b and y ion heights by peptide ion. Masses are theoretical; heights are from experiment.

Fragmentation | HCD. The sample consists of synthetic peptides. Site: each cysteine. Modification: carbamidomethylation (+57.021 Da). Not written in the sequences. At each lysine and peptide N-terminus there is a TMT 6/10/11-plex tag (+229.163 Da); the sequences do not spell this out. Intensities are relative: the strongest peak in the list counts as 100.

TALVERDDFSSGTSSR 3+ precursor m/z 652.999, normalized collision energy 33
175.119 22 y1
331.218 5 b1
402.255 4 b2
450.279 6 b6^2
507.252 4 y5
507.793 11 b7^2
515.339 18 b3
565.306 100 b8^2
594.284 11 y6
607.773 30 y11^2
614.407 23 b4
638.840 5 b9^2
681.316 26 y7
682.356 11 b10^2
725.872 5 b11^2
743.450 18 b5
754.383 16 b12^2
778.371 4 y14^2
804.907 13 b13^2
813.890 11 y15^2
828.385 55 y8
848.423 13 b14^2
891.939 16 b15^2
943.412 14 y9
1058.438 5 y10

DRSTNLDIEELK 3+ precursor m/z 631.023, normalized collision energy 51
251.153 30 b2^2
294.669 5 b3^2
345.197 50 b1
376.276 81 y1
402.214 30 b5^2
458.756 11 b6^2
489.360 38 y2
501.298 8 b2
516.270 100 b7^2
572.812 3 b8^2
618.402 19 y3
637.333 3 b9^2
689.378 11 b4
747.445 13 y4
758.396 20 b11^2
803.421 24 b5
916.505 7 b6
1031.532 42 b7

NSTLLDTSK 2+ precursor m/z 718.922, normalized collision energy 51
344.213 91 b1
376.276 36 y1
431.245 91 b2
463.308 30 y2
532.293 100 b3
564.355 28 y3
645.377 36 b4
679.382 11 y4
758.461 8 b5
873.488 22 b6

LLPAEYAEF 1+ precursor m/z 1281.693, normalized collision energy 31
343.254 68 b1
456.338 100 b2
529.229 1 y4
553.391 5 b3
624.428 17 b4
753.471 47 b5
826.362 13 y7
916.534 29 b6
939.446 5 y8
987.571 23 b7
1116.614 20 b8

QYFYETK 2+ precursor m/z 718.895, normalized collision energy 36
358.229 100 b1
376.276 64 y1
477.323 69 y2
521.292 61 b2
606.366 35 y3
668.361 55 b3
769.429 53 y4
831.424 26 b4
916.498 55 y5
960.466 38 b5
1061.514 14 b6
1079.561 81 y6